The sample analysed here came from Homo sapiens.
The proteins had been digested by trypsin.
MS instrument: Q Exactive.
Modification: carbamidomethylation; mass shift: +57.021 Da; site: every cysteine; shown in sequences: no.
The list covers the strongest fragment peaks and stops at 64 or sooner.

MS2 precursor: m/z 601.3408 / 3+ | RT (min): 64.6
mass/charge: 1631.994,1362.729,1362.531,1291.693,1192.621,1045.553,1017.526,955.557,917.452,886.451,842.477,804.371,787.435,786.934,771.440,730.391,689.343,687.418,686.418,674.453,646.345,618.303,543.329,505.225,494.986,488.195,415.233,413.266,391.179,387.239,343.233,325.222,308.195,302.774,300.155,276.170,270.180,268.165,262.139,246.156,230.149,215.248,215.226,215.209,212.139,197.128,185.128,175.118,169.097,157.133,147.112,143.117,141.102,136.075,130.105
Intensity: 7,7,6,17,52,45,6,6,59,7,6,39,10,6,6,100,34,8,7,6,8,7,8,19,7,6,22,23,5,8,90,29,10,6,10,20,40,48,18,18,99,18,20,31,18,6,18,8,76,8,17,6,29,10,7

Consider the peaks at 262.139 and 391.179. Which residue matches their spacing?
Measured gap 129.040 versus residue mass 129.043: a match to glutamate (E).

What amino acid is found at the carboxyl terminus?
That is lysine (K).

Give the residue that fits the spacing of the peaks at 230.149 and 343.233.
The gap equals 113.084 and corresponds to leucine or isoleucine (L/I), which has a residue mass of 113.084.

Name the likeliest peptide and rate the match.
1. TKIPAVFKIDALNEN(deam)K, 99%

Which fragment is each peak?
730.391,y13++
230.149,b2
343.233,b3
169.097,PA internal
917.452,y8
1192.621,y10
268.165,PAV internal
1045.553,y9
804.371,y7
689.343,y6
141.102,PA-CO internal
325.222,b3-H2O
415.233,PAVF internal
276.170,FK internal
505.225,y4
212.139,b2-H2O
185.128,AL internal
262.139,y2
147.112,y1
1291.693,y11
300.155,IDA internal
787.435,y14++ iso1
157.133,AL-CO internal
543.329,PAVFK internal
646.345,y11++
1362.729,y12
618.303,y5
488.195,y4-NH3
786.934,y14++
842.477,y15-NH3++
391.179,y3

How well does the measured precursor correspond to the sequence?
That is an error of +1.1 ppm, since the calculated m/z is 601.3401.

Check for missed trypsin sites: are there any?
2 left uncut: after K2 and K8.